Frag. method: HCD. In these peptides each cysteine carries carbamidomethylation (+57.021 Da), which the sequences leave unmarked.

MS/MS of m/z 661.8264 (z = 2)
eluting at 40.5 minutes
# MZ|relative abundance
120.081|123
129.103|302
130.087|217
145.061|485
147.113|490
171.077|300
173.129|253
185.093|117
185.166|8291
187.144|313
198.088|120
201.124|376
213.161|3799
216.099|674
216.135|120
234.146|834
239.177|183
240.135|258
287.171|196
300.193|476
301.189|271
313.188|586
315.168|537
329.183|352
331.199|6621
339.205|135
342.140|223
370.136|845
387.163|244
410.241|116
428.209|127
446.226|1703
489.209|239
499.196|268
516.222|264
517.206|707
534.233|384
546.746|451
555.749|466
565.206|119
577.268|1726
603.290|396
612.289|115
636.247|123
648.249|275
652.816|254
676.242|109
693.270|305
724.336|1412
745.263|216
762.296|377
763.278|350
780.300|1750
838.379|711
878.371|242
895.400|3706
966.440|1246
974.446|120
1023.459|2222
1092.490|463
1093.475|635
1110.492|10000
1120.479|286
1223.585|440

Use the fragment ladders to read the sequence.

The neutral mass calculated from the precursor m/z 661.8264 and charge 2+ is 1321.638 Da.

y ions in order from the C-terminus, measured from water plus a proton (19.018):
y1 147.113: +128.095 = K
y2 234.146: +87.033 = S
y3 331.199: +97.053 = P
y4 446.226: +115.027 = D
y5 577.268: +131.042 = M
y6 724.336: +147.068 = F
y7 838.379: +114.043 = N
y8 895.400: +57.021 = G
y9 966.440: +71.040 = A
y10 1023.459: +57.019 = G
y11 1110.492: +87.033 = S
y12 1223.585: +113.093 = L/I
MH+ exceeds the last y ion by 99.06, corresponding to V

For the b series, read from the N-terminus and start from a proton (1.007):
b2 213.161: +212.154 = a gap that fits L/I + V (order open)
b3 300.193: +87.032 = S

It matches VLSGAGNFMDPSK, which is 1321.634 Da by calculation. Caveat: nothing in these steps tells L from I.

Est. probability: 0.99
Peaks accounted for:
147.113  y1
234.146  y2
331.199  y3
446.226  y4
577.268  y5
724.336  y6
838.379  y7
895.400  y8
966.440  y9
1023.459  y10
1110.492  y11
555.749  y11++
1223.585  y12
612.289  y12++
213.161  b2
300.193  b3
129.103  y1-H2O
130.087  y1-NH3
216.135  y2-H2O
313.188  y3-H2O
878.371  y8-NH3
1092.490  y11-H2O
1093.475  y11-NH3
546.746  y11-H2O++
603.290  y12-H2O++
339.205  b4-H2O
410.241  b5-H2O
974.446  b10-H2O
185.166  a2
652.816  prec-H2O++
145.061  internal-SG
173.129  internal-LS-CO
185.093  internal-PS
198.088  internal-SGA-H2O
201.124  internal-LS
216.099  internal-SGA
329.183  internal-LSGA
120.081  F immonium